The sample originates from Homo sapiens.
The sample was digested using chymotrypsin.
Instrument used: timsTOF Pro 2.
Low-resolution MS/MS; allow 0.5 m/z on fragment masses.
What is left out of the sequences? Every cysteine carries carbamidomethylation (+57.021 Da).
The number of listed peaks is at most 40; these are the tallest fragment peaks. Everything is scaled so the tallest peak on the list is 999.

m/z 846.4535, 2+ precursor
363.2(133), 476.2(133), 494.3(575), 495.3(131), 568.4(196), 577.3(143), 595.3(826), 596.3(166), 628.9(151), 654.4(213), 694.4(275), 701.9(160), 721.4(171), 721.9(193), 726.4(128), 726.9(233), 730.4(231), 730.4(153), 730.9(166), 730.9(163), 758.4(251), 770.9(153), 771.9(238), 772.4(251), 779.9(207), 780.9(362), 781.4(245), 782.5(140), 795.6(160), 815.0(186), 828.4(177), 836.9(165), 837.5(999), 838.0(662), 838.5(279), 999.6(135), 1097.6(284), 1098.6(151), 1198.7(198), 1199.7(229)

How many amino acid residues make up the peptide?
16 residues in total.

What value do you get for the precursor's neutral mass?
Computed: 1690.892 Da. Method: (m/z − 1.00728) × 2.

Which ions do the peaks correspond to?
476.2 y5-H2O | 494.3 y5 | 495.3 y5 isotope | 568.4 b5 | 577.3 y6-H2O | 595.3 y6 | 596.3 y6 isotope | 694.4 y7 | 701.9 b13++ | 730.4 b14++ | 780.9 b15++ or y15-H2O++ | 782.5 b7 | 837.5 p-H2O++ | 1097.6 b10 | 1098.6 b10 isotope | 1198.7 b11

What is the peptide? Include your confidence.
LINARLTSEVTGM(+15.99)GTL 99%

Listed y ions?
y5, y6 and y7.

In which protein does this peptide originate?
Poly(rC)-binding protein 3 (PCBP3, P57721), residues 356 to 371.